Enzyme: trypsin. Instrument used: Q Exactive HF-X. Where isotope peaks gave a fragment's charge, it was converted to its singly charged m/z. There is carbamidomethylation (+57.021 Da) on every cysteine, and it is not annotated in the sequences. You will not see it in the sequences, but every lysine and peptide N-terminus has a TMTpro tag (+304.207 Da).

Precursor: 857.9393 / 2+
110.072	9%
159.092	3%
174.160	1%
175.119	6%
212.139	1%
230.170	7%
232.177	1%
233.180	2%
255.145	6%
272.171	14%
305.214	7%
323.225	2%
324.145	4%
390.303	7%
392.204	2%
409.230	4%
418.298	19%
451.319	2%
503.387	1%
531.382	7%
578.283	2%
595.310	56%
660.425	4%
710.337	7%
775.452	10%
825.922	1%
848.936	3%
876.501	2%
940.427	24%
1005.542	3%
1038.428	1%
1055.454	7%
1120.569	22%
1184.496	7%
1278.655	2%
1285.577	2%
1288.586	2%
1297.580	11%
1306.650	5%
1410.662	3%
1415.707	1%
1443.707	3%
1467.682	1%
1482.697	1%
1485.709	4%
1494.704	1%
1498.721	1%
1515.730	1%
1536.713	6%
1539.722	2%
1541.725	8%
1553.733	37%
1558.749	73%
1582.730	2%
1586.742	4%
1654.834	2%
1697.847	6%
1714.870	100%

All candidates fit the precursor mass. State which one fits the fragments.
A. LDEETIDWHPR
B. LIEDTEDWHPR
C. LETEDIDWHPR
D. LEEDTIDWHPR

Choice B, LIEDTEDWHPR. b and y ions matched in the spectrum: 11 for A, 18 for B, 11 for C and 11 for D.

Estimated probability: 0.99
Peak identities: 110.072 [H immonium] | 159.092 [W immonium] | 175.119 [y1] | 255.145 [y2-17] | 272.171 [y2] | 305.214 [whole tag] | 324.145 [WH internal] | 390.303 [a1] | 392.204 [y3-17] | 409.230 [y3] | 418.298 [b1] | 503.387 [a2] | 531.382 [b2] | 578.283 [y4-17] | 595.310 [y4] | 660.425 [b3] | 710.337 [y5] | 775.452 [b4] | 848.936 [prec-18^2+] | 876.501 [b5] | 940.427 [y7] | 1005.542 [b6] | 1038.428 [y8-17] | 1055.454 [y8] | 1120.569 [b7] | 1184.496 [y9] | 1278.655 [a8] | 1297.580 [y10] | 1306.650 [b8] | 1415.707 [a9] | 1443.707 [b9] | 1714.870 [prec]